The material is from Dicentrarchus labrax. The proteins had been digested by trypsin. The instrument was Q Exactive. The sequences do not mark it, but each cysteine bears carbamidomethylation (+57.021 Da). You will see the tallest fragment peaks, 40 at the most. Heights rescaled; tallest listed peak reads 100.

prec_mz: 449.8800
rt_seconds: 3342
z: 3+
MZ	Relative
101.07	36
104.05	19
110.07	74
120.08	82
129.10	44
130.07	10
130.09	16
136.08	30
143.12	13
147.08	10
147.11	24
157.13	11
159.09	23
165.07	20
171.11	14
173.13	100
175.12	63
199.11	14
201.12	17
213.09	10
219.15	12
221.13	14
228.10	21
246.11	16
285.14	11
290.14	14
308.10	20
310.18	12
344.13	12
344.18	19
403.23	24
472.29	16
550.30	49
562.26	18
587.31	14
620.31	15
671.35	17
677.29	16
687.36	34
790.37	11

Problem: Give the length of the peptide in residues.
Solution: It has 10 residues.

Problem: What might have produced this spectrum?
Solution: {"M[+15.9949]QWAQHFIDR": "high, 98%"}

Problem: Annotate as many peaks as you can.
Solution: 175.12 y1, 290.14 y2, 403.23 y3, 550.30 y4, 687.36 y5, 344.18 y5²⁺, 285.14 int HF, 101.07 imm(Q), 104.05 imm(M), 110.07 imm(H), 120.08 imm(F), 159.09 imm(W)